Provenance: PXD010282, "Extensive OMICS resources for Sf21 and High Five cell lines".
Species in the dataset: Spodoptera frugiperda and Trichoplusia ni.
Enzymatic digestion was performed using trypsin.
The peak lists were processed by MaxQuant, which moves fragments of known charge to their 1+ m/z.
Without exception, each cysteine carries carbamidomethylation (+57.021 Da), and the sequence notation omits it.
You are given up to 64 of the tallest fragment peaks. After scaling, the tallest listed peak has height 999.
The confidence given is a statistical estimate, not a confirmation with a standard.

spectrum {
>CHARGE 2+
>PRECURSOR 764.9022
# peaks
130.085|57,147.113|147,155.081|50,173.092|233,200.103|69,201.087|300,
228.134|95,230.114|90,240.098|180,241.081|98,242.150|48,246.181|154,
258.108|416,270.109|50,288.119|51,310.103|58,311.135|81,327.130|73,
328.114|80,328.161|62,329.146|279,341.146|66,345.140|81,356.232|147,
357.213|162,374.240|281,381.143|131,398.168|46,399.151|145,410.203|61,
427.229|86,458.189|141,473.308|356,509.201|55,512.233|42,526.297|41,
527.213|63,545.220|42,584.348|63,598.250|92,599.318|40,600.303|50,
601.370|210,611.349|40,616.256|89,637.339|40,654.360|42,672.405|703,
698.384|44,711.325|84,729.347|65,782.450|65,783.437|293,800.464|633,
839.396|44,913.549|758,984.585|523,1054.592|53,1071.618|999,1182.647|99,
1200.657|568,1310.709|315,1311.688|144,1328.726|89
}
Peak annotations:
| m/z | ion |
|---|---|
| 147.113 | y1 |
| 246.181 | y2 |
| 374.240 | y3 |
| 473.308 | y4 |
| 601.370 | y5 |
| 672.405 | y6 |
| 800.464 | y7 |
| 913.549 | y8 |
| 984.585 | y9 |
| 1071.618 | y10 |
| 1200.657 | y11 |
| 1328.726 | y12 |
| 201.087 | b2 |
| 329.146 | b3 |
| 458.189 | b4 |
| 545.220 | b5 |
| 616.256 | b6 |
| 729.347 | b7 |
| 130.085 | y1-NH3 |
| 356.232 | y3-H2O |
| 357.213 | y3-NH3 |
| 783.437 | y7-NH3 |
| 1054.592 | y10-NH3 |
| 1182.647 | y11-H2O |
| 1310.709 | y12-H2O |
| 1311.688 | y12-NH3 |
| 311.135 | b3-H2O |
| 527.213 | b5-H2O |
| 598.250 | b6-H2O |
| 839.396 | b8-H2O |
| 173.092 | a2 |
| 200.103 | internal QA |
| 228.134 | internal QV |
| 230.114 | internal EQ-CO |
| 240.098 | internal EQ-H2O |
| 242.150 | internal LQ |
| 258.108 | internal EQ |
| 270.109 | internal ESA-H2O |
| 288.119 | internal ESA |
| 327.130 | internal QES-H2O |
| 328.161 | internal QAQ |
| 345.140 | internal QES |
| 427.229 | internal QAQV |
First choice: AEQESALQAQVQVK
ID confidence: 99%
Modified residues: none
Molecular formula: C64H109N19O24
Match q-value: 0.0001
Measured neutral mass: 1527.790 Da
Order taken from the database: A1-E2